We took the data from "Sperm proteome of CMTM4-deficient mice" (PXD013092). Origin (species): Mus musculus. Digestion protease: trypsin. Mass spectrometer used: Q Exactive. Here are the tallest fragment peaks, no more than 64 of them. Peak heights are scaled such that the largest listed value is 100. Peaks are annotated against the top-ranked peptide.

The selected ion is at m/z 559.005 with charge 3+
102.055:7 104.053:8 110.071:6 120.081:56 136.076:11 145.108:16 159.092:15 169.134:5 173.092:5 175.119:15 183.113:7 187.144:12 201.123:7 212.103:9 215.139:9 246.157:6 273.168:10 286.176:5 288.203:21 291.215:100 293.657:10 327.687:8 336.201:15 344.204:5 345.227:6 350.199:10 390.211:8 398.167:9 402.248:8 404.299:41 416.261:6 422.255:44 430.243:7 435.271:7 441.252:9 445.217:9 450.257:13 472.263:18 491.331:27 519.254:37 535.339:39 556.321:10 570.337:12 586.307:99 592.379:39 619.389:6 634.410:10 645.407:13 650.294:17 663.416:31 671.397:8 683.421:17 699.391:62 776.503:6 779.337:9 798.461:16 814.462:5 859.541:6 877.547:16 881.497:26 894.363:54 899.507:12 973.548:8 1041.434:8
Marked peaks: 145.108 -> intact tag | 173.092 -> internal AT | 183.113 -> internal VT-H2O | 187.144 -> internal TL-CO | 201.123 -> internal VT | 215.139 -> internal TL | 273.168 -> b1 | 286.176 -> internal TLA | 291.215 -> y1 | 344.204 -> b2 | 404.299 -> y2 | 472.263 -> b3 | 491.331 -> y3 | 586.307 -> b4 | 592.379 -> y4 | 645.407 -> y5-H2O | 663.416 -> y5 | 671.397 -> a5 | 699.391 -> b5 | 776.503 -> y6 | 798.461 -> b6 | 859.541 -> y7-H2O | 877.547 -> y7 | 881.497 -> b7-H2O | 899.507 -> b7
ID: [iTRAQ4plex]-QAQNIVTLATSIK[iTRAQ4plex] (prob. 0.99)
Modified residues: an iTRAQ 4-plex tag on the N-terminus and an iTRAQ 4-plex tag on K13
Theoretical neutral mass: 1673.9920 Da
Share of listed intensity explained: 52%
Bond coverage: 12 of 12
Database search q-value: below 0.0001